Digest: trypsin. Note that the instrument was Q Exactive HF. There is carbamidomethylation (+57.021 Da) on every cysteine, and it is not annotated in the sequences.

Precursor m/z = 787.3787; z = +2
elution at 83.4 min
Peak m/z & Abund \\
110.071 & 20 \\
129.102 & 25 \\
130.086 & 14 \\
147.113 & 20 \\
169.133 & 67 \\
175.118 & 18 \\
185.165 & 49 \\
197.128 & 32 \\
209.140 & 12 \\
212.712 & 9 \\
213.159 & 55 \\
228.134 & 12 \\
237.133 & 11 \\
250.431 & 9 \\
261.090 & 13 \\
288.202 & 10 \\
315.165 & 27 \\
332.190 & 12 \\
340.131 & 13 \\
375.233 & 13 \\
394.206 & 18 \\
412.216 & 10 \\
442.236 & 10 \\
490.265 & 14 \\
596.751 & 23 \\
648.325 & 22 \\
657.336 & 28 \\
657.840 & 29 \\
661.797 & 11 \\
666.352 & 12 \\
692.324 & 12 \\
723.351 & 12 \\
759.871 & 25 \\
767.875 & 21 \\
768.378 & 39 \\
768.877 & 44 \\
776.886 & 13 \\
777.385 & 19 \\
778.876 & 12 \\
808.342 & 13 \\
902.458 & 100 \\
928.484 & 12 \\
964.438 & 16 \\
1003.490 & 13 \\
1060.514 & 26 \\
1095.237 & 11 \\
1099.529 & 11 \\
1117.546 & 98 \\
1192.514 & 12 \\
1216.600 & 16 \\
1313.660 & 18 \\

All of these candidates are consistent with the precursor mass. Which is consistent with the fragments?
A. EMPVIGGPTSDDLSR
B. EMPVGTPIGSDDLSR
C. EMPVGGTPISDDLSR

C fits best. Totals of matched b and y ions: 9 for A, 10 for B and 12 for C.

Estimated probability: 99%
Peak identities: [(175.118, "y(1)"), (375.233, "y(3)"), (490.265, "y(4)"), (692.324, "y(6)"), (902.458, "y(8)"), (1003.490, "y(9)"), (1060.514, "y(10)"), (1117.546, "y(11)"), (1216.600, "y(12)"), (1313.660, "y(13)"), (657.336, "y(13) 2+"), (261.090, "b(2)"), (394.206, "y(7)-H2O 2+"), (1099.529, "y(11)-H2O"), (648.325, "y(13)-H2O 2+"), (340.131, "b(3)-H2O"), (778.876, "precursor-NH3 2+"), (315.165, "int(VGGT)"), (412.216, "int(PVGGT)"), (657.840, "y(13) 2+ iso1")]